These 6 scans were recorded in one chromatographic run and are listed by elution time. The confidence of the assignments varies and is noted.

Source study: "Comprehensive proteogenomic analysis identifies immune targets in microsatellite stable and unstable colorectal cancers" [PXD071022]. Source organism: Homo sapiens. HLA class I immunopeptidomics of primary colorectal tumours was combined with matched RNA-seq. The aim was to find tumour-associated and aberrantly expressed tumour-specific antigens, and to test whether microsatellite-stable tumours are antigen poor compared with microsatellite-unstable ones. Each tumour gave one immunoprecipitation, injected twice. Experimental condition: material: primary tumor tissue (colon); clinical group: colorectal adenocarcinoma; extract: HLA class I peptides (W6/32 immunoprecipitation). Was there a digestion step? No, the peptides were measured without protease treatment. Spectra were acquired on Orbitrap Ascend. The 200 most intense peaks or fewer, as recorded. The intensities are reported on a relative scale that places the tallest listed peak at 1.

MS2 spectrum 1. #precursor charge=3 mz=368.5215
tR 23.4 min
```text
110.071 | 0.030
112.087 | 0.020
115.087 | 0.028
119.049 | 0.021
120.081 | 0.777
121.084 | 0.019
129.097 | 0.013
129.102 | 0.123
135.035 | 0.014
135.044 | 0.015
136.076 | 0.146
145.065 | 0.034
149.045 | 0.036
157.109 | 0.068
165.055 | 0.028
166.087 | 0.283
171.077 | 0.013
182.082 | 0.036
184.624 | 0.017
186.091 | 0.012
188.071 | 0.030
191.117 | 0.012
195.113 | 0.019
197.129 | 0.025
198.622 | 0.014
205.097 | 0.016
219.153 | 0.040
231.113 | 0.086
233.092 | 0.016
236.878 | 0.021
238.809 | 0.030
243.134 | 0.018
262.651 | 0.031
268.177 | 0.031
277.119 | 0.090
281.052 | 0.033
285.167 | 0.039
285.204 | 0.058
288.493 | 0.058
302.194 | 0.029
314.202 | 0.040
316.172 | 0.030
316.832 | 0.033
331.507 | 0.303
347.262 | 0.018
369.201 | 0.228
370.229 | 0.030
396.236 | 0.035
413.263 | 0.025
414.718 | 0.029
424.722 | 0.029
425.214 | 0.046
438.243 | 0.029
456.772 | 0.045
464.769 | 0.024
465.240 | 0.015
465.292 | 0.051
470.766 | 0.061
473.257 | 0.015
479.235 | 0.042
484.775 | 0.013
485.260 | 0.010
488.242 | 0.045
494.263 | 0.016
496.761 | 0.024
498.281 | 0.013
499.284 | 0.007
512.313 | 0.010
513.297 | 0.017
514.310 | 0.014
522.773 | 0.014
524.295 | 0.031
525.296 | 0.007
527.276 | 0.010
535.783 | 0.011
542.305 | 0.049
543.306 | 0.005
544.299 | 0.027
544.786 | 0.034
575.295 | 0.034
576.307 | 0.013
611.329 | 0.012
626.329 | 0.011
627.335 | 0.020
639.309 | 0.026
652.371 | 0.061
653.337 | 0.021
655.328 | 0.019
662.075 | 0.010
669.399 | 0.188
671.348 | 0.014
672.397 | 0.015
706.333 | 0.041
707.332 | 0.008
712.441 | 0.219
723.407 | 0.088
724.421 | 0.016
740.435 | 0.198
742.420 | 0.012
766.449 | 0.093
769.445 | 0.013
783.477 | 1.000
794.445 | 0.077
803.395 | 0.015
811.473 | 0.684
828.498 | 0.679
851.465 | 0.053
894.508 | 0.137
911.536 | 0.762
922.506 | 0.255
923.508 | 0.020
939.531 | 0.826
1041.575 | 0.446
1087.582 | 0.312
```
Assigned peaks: none made
Candidates, best first: none found
A peptide near this m/z would explain some peaks: RKPMRAAQF, 3+, precursor 368.88. Ions: 166.087 y1, 285.204 b2, 513.297 b4, 669.399 b5, 740.435 b6, 811.473 b7, 939.531 b8

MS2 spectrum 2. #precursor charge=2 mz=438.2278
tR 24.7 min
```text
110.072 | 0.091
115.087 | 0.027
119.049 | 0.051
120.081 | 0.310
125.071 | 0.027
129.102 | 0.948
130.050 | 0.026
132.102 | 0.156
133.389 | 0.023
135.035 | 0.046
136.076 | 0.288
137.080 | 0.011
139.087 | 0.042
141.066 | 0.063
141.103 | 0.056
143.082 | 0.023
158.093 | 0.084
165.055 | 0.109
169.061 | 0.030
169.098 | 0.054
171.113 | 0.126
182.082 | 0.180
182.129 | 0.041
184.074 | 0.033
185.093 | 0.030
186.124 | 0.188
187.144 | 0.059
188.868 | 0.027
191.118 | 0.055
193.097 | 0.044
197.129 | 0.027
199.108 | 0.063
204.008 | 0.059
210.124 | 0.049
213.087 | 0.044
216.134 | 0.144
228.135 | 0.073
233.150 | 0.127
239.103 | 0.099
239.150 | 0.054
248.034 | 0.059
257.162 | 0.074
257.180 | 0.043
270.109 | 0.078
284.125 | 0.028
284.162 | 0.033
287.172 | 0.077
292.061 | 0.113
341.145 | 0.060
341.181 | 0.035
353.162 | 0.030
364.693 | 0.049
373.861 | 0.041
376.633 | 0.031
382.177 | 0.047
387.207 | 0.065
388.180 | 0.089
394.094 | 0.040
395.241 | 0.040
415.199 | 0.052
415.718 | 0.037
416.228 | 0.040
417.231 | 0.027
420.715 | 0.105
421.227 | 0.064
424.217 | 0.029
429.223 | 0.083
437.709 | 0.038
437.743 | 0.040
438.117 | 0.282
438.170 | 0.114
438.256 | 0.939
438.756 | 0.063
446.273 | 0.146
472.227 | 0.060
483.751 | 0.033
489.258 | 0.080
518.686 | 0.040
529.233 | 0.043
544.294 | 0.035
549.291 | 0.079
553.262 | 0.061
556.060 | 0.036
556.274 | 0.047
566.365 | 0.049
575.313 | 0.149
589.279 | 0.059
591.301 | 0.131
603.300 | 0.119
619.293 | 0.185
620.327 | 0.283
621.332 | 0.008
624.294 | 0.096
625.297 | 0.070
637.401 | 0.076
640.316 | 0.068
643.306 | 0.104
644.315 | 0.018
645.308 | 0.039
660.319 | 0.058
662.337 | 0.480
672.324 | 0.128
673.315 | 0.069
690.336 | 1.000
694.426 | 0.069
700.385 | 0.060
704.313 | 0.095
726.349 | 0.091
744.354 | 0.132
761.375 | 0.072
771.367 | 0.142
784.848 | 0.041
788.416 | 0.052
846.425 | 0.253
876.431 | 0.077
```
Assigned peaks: 132.102 y1 +L, 233.150 y2 +T, 589.279 y6, 660.319 y7 +A, 788.416 y8 +K, 216.134 b2 +SK, 287.172 b3 +A, 556.274 b6 +PDG, 643.306 b7 +S, 744.354 b8 +T, 199.108 b2-NH3, 726.349 b8-H2O, 429.223 parent-H2O++, 644.315 b7 iso1
Candidates, best first:
1) SKAPDGSTL (probable, 90%)
Bond coverage: 6 of 8
From protein: Solute carrier family 26 member 6 (SLC26A6, Q9BXS9)
Species: Homo sapiens

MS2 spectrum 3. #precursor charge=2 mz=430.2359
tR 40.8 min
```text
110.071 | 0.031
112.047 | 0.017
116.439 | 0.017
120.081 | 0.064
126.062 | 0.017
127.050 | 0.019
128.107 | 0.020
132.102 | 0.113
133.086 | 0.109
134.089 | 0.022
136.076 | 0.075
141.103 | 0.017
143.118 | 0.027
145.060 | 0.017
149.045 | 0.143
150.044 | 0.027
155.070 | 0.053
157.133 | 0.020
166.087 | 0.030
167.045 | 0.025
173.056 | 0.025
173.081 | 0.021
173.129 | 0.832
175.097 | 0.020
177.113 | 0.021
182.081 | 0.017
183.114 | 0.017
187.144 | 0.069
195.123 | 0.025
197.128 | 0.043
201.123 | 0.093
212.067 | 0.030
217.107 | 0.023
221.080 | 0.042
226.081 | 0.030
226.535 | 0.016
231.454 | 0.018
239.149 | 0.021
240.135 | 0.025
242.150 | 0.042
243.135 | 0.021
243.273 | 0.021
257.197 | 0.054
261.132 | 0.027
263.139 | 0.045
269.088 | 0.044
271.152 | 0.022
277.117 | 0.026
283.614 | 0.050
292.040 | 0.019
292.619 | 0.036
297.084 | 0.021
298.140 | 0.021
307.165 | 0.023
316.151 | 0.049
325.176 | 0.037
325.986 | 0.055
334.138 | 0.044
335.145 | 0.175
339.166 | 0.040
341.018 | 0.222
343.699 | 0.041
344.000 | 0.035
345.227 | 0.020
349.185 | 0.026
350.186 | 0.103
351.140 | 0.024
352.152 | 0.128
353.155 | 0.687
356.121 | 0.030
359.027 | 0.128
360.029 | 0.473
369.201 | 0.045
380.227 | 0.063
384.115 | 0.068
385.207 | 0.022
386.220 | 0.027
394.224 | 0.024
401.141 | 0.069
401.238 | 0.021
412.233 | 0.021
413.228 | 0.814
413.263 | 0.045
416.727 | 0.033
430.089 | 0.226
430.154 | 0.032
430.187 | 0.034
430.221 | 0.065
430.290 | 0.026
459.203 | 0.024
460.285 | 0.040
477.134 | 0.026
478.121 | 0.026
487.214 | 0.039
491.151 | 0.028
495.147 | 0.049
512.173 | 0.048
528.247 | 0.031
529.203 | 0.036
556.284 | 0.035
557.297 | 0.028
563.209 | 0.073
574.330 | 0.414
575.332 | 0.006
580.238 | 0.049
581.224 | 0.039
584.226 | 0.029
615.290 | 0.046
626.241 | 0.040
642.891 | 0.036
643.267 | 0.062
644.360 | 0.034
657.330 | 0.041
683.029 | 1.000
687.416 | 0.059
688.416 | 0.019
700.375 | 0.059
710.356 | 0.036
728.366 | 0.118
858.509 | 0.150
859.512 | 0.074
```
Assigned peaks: 132.102 y1 +L, 460.285 y4 +RTA, 574.330 y5 +N, 687.416 y6 +I, 173.056 b2 +DG, 556.284 b5 +INR, 657.330 b6 +T, 728.366 b7 +A, 710.356 b7-H2O, 145.060 a2, 700.375 a7, 575.332 y5 iso1, 688.416 y6 iso1
Candidates, best first:
1) DGINRTAL (probable, 90%)
Bond coverage: 6 of 7
From protein: Cyclin-dependent kinase 7 (CDK7, P50613)
Species: Homo sapiens

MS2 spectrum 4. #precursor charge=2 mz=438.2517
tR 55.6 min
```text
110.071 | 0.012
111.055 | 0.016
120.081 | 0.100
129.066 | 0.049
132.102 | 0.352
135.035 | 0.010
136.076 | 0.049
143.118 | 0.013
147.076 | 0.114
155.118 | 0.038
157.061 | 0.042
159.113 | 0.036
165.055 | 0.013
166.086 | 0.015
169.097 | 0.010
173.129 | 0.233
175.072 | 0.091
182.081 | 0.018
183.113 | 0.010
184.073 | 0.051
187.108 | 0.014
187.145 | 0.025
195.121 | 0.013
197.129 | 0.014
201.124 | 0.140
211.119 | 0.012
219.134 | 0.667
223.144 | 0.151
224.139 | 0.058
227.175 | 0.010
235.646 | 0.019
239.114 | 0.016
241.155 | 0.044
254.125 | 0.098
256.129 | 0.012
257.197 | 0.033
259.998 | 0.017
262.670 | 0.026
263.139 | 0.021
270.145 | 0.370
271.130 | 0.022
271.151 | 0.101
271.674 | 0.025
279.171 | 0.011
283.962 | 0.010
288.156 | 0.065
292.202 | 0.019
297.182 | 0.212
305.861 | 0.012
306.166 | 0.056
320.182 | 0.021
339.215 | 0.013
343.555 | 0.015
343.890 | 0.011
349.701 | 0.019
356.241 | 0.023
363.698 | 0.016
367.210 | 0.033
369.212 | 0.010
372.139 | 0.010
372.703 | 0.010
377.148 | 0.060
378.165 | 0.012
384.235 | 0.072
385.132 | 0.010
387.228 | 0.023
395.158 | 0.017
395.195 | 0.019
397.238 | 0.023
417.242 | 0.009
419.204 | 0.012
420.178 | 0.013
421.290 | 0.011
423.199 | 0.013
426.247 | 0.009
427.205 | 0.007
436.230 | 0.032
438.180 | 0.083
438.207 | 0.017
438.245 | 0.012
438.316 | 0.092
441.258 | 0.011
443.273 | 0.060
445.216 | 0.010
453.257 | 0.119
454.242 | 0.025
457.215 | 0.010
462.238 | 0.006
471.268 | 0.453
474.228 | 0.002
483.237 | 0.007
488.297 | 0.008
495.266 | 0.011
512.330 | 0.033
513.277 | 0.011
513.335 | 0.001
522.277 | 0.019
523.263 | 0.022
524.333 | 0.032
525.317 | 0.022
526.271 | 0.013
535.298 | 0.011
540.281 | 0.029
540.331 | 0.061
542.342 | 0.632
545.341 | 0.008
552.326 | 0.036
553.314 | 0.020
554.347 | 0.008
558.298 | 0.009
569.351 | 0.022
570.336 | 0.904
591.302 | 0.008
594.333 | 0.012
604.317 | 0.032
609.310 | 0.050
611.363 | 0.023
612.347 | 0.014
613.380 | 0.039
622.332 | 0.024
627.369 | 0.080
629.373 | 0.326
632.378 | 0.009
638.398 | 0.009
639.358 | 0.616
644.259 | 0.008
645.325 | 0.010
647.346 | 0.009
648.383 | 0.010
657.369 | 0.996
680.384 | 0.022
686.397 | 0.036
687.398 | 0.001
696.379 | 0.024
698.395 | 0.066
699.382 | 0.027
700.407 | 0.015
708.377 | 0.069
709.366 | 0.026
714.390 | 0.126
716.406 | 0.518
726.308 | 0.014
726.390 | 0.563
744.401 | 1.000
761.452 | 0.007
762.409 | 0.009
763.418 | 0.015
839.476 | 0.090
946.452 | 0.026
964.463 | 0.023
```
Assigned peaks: 132.102 y1 +L, 219.134 y2 +S, 306.166 y3 +S, 761.452 y7, 384.235 b3 +NRL, 471.268 b4 +S, 570.336 b5 +V, 657.369 b6 +S, 744.401 b7 +S, 372.703 b7++, 201.124 y2-H2O, 288.156 y3-H2O, 387.228 y4-H2O, 254.125 b2-NH3, 367.210 b3-NH3, 453.257 b4-H2O, 454.242 b4-NH3, 552.326 b5-H2O, 553.314 b5-NH3, 639.358 b6-H2O, 320.182 b6-H2O++, 726.390 b7-H2O, 363.698 b7-H2O++, 356.241 a3, 443.273 a4, 542.342 a5, 629.373 a6, 716.406 a7, 147.076 int. SS-CO, 157.061 int. SS-H2O, 159.113 int. SV-CO, 169.097 int. SV-H2O, 175.072 int. SS, 187.108 int. SV
Candidates, best first:
1) NRLSVSSL (probable, 90%)
Bond coverage: 6 of 7
From protein: E3 ubiquitin-protein ligase HECTD1 (HECTD1, Q9ULT8)
Species: Homo sapiens

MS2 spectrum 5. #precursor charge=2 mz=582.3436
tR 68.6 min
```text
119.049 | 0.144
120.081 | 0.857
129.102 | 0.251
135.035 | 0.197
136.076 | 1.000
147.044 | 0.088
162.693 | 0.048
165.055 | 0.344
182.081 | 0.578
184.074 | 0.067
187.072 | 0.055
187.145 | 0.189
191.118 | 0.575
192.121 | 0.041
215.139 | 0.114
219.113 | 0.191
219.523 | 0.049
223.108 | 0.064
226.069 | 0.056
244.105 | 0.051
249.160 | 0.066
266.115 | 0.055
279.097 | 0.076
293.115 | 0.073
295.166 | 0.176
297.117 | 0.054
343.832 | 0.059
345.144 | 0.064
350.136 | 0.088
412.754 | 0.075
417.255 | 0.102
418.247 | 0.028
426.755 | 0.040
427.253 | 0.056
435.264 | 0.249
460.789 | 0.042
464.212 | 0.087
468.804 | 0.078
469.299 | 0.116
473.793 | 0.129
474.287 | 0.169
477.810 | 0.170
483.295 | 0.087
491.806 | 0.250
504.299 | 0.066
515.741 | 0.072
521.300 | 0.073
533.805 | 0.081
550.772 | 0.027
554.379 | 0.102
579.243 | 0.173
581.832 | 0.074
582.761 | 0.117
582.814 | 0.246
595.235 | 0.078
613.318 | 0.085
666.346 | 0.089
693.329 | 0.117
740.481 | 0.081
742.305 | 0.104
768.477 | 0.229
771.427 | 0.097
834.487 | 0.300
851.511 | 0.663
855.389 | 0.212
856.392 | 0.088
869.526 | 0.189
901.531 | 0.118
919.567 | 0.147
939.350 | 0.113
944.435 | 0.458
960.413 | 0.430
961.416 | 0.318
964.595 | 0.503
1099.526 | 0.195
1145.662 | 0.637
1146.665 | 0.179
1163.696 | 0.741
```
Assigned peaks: 182.081 y1 +Y, 295.166 y2 +L, 740.481 b6, 869.526 b7 +E, 435.264 b7++, 491.806 b8++ +L, 851.511 b7-H2O, 426.755 b7-NH3++, 964.595 b8-H2O, 483.295 b8-NH3++, 136.076 immonium Y
Candidates, best first:
1) KQKKNLELY (possible, 40%)
2) another sequence or form (possible, 60%)

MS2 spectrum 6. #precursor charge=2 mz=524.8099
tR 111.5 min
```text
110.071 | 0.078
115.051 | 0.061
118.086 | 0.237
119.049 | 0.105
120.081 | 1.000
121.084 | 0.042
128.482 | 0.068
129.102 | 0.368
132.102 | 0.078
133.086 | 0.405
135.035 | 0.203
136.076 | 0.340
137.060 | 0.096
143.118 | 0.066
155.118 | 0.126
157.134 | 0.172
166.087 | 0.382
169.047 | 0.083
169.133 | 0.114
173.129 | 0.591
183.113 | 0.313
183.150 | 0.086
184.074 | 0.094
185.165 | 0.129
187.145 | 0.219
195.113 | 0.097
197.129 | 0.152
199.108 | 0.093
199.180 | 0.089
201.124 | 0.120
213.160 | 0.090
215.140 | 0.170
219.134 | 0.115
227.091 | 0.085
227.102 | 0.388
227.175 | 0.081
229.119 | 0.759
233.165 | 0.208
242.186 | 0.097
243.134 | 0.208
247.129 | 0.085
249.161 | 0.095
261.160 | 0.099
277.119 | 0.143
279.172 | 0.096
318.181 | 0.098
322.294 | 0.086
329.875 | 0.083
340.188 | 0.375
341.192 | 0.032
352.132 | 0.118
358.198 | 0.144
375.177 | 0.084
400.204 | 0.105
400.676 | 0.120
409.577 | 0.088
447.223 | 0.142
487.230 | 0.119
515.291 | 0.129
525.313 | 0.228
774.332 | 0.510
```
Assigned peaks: none made
Candidates, best first: not identified